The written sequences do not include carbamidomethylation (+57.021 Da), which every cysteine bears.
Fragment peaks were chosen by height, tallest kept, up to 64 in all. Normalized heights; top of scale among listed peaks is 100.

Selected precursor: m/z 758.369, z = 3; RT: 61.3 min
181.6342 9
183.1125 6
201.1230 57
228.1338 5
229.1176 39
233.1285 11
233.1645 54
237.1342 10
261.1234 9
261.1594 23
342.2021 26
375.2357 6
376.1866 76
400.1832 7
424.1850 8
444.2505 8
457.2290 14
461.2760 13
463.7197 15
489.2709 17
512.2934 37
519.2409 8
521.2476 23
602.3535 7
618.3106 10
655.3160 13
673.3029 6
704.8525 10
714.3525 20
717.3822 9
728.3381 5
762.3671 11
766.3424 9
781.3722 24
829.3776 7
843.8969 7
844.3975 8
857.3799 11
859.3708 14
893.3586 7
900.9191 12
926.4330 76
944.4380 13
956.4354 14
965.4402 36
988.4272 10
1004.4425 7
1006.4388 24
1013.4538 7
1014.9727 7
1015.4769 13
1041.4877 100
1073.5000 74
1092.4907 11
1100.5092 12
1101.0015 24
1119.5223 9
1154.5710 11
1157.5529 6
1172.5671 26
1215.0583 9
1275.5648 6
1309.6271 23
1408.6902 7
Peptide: IDESEVGEFIIPYYVQDEK (prob. 99%)
Matched intensity: 38% | Bonds covered: 10 of 18 | Protein: Dipeptidyl aminopeptidase B (DAP2, P18962) | Species: Saccharomyces cerevisiae | Observed mass: 2272.085 Da | Residues whose order the peaks leave open: I1-D2, E3-V6, G7-E8, Q16-K19
Fragment assignments: 519.2409 (y(4)), 618.3106 (y(5)), 781.3722 (y(6)), 944.4380 (y(7)), 1041.4877 (y(8)), 521.2476 (y(8)^2), 1154.5710 (y(9)), 229.1176 (b(2)), 673.3029 (b(6)), 859.3708 (b(8)), 1006.4388 (b(9)), 1119.5223 (b(10)), 926.4330 (y(7)-H2O), 463.7197 (y(7)-H2O^2), 988.4272 (b(9)-H2O), 201.1230 (a(2)), 424.1850 (int PYY), 766.3424 (int PYYVQD)
Probably co-isolated: LVDQLNLLGLTNYDMHIFPDSDHSIR (4+, m/z 757.38): 375.2357 (y(3)), 512.2934 (y(4)), 714.3525 (y(6)), 829.3776 (y(7)), 1073.5000 (y(9))

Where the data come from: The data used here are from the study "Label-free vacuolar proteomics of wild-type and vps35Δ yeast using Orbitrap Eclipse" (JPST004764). Sampled organism(s): Saccharomyces cerevisiae. Digestion protease: trypsin. Instrument = Orbitrap Eclipse; fragmentation = HCD.